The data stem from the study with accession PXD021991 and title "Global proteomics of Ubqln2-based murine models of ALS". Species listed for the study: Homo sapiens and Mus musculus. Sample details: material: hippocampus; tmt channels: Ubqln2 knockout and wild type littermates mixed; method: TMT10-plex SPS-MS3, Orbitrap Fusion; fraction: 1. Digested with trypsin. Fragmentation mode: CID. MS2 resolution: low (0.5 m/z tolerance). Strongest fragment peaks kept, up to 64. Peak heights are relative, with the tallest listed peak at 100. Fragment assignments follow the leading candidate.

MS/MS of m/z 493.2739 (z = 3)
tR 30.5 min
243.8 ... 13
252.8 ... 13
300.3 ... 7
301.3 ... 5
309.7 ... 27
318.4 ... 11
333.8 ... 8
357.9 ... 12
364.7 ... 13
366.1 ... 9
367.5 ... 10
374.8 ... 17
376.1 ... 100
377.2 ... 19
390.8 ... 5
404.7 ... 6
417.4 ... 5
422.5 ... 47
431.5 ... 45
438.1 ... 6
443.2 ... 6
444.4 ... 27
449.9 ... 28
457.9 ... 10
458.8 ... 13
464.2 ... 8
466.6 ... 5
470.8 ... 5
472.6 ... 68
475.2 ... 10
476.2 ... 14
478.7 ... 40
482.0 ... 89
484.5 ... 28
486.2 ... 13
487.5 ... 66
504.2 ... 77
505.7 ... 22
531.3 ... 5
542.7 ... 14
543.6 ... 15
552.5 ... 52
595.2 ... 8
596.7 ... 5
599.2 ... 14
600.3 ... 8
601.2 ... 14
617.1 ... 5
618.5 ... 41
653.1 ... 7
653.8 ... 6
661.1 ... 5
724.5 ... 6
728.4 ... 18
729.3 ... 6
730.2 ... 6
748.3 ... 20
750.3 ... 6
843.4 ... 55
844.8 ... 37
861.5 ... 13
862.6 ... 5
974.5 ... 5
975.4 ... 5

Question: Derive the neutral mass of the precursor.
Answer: That works out to 1476.800 Da: (m/z − 1.00728) × 3.

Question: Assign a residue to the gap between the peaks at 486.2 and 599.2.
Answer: The interval measures 113.0 and matches leucine or isoleucine (L/I), residue mass 113.1.

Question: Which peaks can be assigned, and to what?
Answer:
376.1,y1
504.2,y2
252.8,y2^2
318.4,y3^2
750.3,y4
486.2,b2
599.2,b3
728.4,b4
364.7,b4^2
843.4,b5
422.5,b5^2
478.7,b6-H2O^2
542.7,b7-H2O^2
377.2,y1+i
729.3,b4+i

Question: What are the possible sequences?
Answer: {"(+229.16)-QQLEDMQK(+229.16)": "very strong"}

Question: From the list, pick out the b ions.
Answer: b2, b3, b4 and b5.

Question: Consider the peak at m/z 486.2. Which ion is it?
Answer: The peak at m/z 486.2 is b2: the first 2 residues (QQ), charge 1+.

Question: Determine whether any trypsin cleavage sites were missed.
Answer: Missed cleavages: none.